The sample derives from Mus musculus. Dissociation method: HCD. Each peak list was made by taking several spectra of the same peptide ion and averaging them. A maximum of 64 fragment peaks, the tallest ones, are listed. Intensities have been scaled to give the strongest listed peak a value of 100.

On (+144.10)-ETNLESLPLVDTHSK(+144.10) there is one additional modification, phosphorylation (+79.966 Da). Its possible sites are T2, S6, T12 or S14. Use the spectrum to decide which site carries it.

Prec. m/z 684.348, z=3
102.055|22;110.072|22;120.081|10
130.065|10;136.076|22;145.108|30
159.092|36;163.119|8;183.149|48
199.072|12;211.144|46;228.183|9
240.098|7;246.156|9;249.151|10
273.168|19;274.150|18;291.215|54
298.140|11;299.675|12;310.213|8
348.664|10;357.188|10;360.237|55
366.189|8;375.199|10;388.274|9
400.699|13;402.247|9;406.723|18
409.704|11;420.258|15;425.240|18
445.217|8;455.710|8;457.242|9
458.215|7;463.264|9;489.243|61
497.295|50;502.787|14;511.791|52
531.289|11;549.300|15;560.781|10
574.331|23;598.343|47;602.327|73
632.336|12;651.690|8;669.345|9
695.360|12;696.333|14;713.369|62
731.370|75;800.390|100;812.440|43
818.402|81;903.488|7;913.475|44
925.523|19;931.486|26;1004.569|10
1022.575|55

y3^2 at 298.140 and y2 at 458.215: consistent with S14, not with T12. S14 accounts for y3^2 at 298.140, b6 at 818.402 and b7 at 931.486, which S6 cannot do. Looking at b3 at 489.243, b4 at 602.327 and b6 at 818.402, the match is with S14, not with T2. The modification sits at S14, so the peptide is (+144.10)-ETNLESLPLVDTHS(+79.97)K(+144.10).

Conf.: 99%
Interpreted peaks: imm E at 102.055 | imm H at 110.072 | cleaved tag at 145.108 | int. LP-CO at 183.149 | int. LP at 211.144 | a1 at 246.156 | y3-H3PO4^2 at 249.151 | b1 at 274.150 | y1 at 291.215 | y3^2 at 298.140 | y4-H3PO4^2 at 299.675 | int. PLV at 310.213 | y4^2 at 348.664 | b2-H2O at 357.188 | y2-H3PO4 at 360.237 | b2 at 375.199 | y6-H3PO4^2 at 406.723 | int. PLVD at 425.240 | y6^2 at 455.710 | y2 at 458.215 | y7-H3PO4^2 at 463.264 | b3 at 489.243 | y3-H3PO4 at 497.295 | y8-H3PO4^2 at 511.791 | y8^2 at 560.781 | a4 at 574.331 | y4-H3PO4 at 598.343 | b4 at 602.327 | precursor-H3PO4^3 at 651.690 | b5 at 731.370 | b6-H2O at 800.390 | y6-H3PO4 at 812.440 | b6 at 818.402 | a7 at 903.488 | b7-H2O at 913.475 | y7-H3PO4 at 925.523 | b7 at 931.486 | y8-H3PO4 at 1022.575